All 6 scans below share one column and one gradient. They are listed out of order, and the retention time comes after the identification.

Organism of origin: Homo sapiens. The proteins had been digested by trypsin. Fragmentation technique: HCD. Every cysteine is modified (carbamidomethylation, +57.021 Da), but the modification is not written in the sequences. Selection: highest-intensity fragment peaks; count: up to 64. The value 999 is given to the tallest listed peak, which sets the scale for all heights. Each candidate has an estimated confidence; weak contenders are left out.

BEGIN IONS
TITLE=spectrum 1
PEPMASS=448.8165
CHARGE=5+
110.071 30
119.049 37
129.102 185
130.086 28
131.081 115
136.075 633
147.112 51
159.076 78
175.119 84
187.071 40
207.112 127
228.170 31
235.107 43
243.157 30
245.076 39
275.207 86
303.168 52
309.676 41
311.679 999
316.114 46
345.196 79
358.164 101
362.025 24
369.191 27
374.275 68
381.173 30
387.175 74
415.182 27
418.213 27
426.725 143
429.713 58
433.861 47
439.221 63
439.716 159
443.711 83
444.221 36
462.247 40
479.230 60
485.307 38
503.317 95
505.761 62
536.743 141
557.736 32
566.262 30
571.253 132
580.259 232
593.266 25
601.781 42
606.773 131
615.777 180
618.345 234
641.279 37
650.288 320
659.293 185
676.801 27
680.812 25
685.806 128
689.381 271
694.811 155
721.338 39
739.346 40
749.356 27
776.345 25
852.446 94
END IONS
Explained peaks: 147.112 [y1 +K], 275.207 [y2 +K], 374.275 [y3 +V], 503.317 [y4 +E], 618.345 [y5 +D], 309.676 [y5++], 689.381 [y6 +A], 345.196 [y6++], 852.446 [y7 +Y], 426.725 [y7++], 462.247 [y8++ +A], 505.761 [y9++ +S], 749.356 [b6], 443.711 [b7++ +H], 479.230 [b8++ +A], 536.743 [b9++ +D], 358.164 [b9+++], 580.259 [b10++ +S], 387.175 [b10+++], 615.777 [b11++ +A], 659.293 [b12++ +S], 694.811 [b13++ +A], 776.345 [b14++ +Y], 129.102 [y1-H2O], 130.086 [y1-NH3], 485.307 [y4-H2O], 243.157 [y4-H2O++], 418.213 [y7-NH3++], 571.253 [b10-H2O++], 606.773 [b11-H2O++], 650.288 [b12-H2O++], 685.806 [b13-H2O++], 131.081 [internal SA-CO], 159.076 [internal SA], 187.071 [internal AD], 207.112 [internal AY-CO], 228.170 [internal VK], 235.107 [internal AY], 245.076 [internal ED], 316.114 [internal ADE], 415.182 [internal ADEV], 110.071 [H immonium], 136.075 [Y immonium]
Peptide: GKYREDHADSASAYADEVKK (near certain, 99%)
tR = 26.9 min

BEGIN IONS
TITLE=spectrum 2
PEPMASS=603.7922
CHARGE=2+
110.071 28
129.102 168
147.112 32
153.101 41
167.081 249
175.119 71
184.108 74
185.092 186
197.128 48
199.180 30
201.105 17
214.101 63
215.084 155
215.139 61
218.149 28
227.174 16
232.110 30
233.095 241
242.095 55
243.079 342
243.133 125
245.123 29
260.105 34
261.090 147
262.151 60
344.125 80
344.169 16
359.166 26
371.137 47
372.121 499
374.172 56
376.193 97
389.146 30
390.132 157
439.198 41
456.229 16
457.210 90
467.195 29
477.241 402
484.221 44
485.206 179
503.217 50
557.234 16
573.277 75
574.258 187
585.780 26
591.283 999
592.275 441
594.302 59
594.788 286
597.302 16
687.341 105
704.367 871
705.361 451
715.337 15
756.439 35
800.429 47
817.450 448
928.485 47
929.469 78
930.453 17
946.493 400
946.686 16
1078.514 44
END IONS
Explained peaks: 175.119 [y1 +R], 262.151 [y2 +S], 376.193 [y3 +N], 477.241 [y4 +T], 591.283 [y5 +N], 704.367 [y6 +L], 817.450 [y7 +L], 946.493 [y8 +E], 261.090 [b2 +Q(deam)M], 390.132 [b3 +E], 503.217 [b4 +L], 245.123 [y2-NH3], 359.166 [y3-NH3], 573.277 [y5-H2O], 574.258 [y5-NH3], 687.341 [y6-NH3], 800.429 [y7-NH3], 928.485 [y8-H2O], 929.469 [y8-NH3], 243.079 [b2-H2O], 372.121 [b3-H2O], 485.206 [b4-H2O], 233.095 [a2], 594.788 [p-H2O++], 199.180 [internal LL-CO], 215.139 [internal EL-CO], 227.174 [internal LL], 243.133 [internal EL], 374.172 [internal MEL]
Peptide: Q(deam)MELLNTNSR (near certain, 99%)
tR = 36.3 min

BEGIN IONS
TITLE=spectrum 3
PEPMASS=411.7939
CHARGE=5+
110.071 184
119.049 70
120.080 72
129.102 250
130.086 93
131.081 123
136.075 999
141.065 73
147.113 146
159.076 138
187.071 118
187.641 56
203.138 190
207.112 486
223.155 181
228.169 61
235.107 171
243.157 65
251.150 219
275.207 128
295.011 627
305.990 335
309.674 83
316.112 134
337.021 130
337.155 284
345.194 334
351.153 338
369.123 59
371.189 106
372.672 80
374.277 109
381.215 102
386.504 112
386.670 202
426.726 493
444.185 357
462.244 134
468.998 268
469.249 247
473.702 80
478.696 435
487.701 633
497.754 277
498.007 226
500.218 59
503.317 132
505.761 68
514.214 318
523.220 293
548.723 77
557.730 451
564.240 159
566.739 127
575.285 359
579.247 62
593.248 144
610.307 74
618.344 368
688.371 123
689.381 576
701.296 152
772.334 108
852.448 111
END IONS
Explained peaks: 147.113 [y1 +K], 275.207 [y2 +K], 374.277 [y3 +V], 187.641 [y3++], 503.317 [y4 +E], 618.344 [y5 +D], 309.674 [y5++], 689.381 [y6 +A], 345.194 [y6++], 852.448 [y7 +Y], 426.726 [y7++], 462.244 [y8++ +A], 505.761 [y9++ +S], 564.240 [b4], 701.296 [b5 +H], 351.153 [b5++], 772.334 [b6 +A], 386.670 [b6++], 444.185 [b7++ +D], 487.701 [b8++ +S], 523.220 [b9++ +A], 566.739 [b10++ +S], 129.102 [y1-H2O], 130.086 [y1-NH3], 243.157 [y4-H2O++], 478.696 [b8-H2O++], 514.214 [b9-H2O++], 557.730 [b10-H2O++], 593.248 [b11-H2O++], 131.081 [internal SA-CO], 141.065 [internal SA-H2O], 159.076 [internal SA], 187.071 [internal AD], 207.112 [internal AY-CO], 228.169 [internal VK], 235.107 [internal AY], 316.112 [internal ADE], 110.071 [H immonium], 136.075 [Y immonium]
Peptide: YREDHADSASAYADEVKK (near certain, 99%)
tR = 27.4 min

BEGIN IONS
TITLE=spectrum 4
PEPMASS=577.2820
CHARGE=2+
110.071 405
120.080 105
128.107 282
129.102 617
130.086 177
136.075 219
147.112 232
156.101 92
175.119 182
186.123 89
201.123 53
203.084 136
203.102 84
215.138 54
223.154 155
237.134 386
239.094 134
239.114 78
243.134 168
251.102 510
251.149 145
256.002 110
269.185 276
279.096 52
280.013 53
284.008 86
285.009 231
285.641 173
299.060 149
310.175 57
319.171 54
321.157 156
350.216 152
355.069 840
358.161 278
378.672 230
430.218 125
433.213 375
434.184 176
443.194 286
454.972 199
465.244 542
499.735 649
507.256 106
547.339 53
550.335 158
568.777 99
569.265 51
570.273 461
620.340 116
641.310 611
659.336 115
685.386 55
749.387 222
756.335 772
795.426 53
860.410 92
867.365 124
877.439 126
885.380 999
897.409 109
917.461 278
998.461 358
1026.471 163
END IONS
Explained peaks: 175.119 [y1 +R], 319.171 [y3 +SG], 433.213 [y4 +N], 570.273 [y5 +H], 285.641 [y5++], 641.310 [y6 +A], 321.157 [y6++], 756.335 [y7 +D], 378.672 [y7++], 885.380 [y8 +E], 443.194 [y8++], 998.461 [y9 +I], 499.735 [y9++], 156.101 [b1 +(ac)-I], 269.185 [b2 +I], 867.365 [y8-H2O], 434.184 [y8-H2O++], 128.107 [a1], 215.138 [internal IE-CO], 243.134 [internal IE], 358.161 [internal IED], 110.071 [H immonium]
Peptide: (ac)-IIEDAHNSGR (near certain, 99%)
tR = 31.9 min

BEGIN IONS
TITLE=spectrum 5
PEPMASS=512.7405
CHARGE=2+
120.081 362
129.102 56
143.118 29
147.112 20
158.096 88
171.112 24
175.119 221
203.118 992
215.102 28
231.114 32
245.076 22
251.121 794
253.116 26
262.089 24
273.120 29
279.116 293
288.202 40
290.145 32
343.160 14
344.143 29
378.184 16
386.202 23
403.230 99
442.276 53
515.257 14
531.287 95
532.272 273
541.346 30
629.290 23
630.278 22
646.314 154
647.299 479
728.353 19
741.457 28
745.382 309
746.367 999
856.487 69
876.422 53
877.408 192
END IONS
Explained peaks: 175.119 [y1 +R], 290.145 [y2 +D], 403.230 [y3 +L], 532.272 [y4 +Q(deam)], 647.299 [y5 +D], 746.367 [y6 +V], 877.408 [y7 +M], 279.116 [b2 +FM], 378.184 [b3 +V], 273.120 [y2-NH3], 386.202 [y3-NH3], 629.290 [y5-H2O], 630.278 [y5-NH3], 728.353 [y6-H2O], 251.121 [a2], 215.102 [internal VD], 231.114 [internal MV], 245.076 [internal DQ(deam)], 344.143 [internal VDQ(deam)], 120.081 [F immonium]
Peptide: FMVDQ(deam)LDR (near certain, 99%)
tR = 39.2 min

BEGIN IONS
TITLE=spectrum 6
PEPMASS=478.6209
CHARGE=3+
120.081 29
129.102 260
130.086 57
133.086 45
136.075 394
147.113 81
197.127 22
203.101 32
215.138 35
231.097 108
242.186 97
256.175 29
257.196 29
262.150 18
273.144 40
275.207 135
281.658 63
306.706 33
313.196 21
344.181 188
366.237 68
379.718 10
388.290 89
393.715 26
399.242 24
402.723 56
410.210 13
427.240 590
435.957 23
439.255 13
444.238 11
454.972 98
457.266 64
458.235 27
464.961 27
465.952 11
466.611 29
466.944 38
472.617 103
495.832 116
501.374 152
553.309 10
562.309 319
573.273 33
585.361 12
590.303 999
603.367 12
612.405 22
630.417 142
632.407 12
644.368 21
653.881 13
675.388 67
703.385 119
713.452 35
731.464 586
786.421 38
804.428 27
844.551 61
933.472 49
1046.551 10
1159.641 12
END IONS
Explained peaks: 147.113 [y1 +K], 275.207 [y2 +K], 388.290 [y3 +L], 501.374 [y4 +L], 630.417 [y5 +E], 731.464 [y6 +T], 366.237 [y6++], 844.551 [y7 +L], 256.175 [b2 +RV], 313.196 [b3 +G], 427.240 [b4 +N], 590.303 [b5 +Y], 703.385 [b6 +L], 804.428 [b7 +T], 402.723 [b7++], 933.472 [b8 +E], 1046.551 [b9 +L], 1159.641 [b10 +L], 644.368 [b11++ +K], 129.102 [y1-H2O], 130.086 [y1-NH3], 257.196 [y2-H2O], 612.405 [y5-H2O], 306.706 [y5-H2O++], 713.452 [y6-H2O], 120.081 [b2-NH3++], 410.210 [b4-NH3], 573.273 [b5-NH3], 786.421 [b7-H2O], 393.715 [b7-H2O++], 458.235 [b8-H2O++], 399.242 [a4], 562.309 [a5], 675.388 [a6], 472.617 [p-H2O+++], 197.127 [internal LT-H2O], 203.101 [internal TE-CO], 215.138 [internal LT], 231.097 [internal TE], 242.186 [internal LK], 344.181 [internal LTE], 457.266 [internal LTEL], 136.075 [Y immonium]
Peptide: RVGNYLTELLKK (near certain, 99%)
tR = 43.1 min